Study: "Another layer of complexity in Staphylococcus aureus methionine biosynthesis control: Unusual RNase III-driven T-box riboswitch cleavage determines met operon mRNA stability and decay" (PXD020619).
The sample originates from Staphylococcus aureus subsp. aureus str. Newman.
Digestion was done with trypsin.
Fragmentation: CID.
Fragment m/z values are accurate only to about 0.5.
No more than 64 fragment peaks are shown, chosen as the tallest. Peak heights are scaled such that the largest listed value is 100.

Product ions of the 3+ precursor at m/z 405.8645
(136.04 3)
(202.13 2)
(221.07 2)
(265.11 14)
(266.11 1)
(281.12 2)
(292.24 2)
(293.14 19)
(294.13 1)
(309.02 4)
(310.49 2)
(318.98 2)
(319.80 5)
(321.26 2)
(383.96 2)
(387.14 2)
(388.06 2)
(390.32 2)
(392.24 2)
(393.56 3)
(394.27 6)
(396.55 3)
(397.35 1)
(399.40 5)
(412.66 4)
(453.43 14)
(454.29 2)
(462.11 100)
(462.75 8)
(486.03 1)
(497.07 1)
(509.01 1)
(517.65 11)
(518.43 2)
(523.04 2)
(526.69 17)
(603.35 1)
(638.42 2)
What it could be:
  YEVGEGMEK(+8)R(+10) | confident
Modified residues: a heavy SILAC label on K9 and a heavy SILAC label on R10 | Calculated monoisotopic mass: 1214.5720 Da | Share of listed intensity explained: 74% | Backbone bonds with an ion: 5 of 9 | Source protein: Elongation factor Ts (tsf, A6QGF7) | Species: Staphylococcus aureus | Order not shown by the fragments: G4-E5, G6-E8, K9-R10
Assignments: a2+ at 265.11, b2+ at 293.14, y5++ at 319.80, y2+ at 321.26, b3+ at 392.24, y7++ at 412.66, y8-H2O++ at 453.43, y8++ at 462.11, y9-H2O++ at 517.65, y9++ at 526.69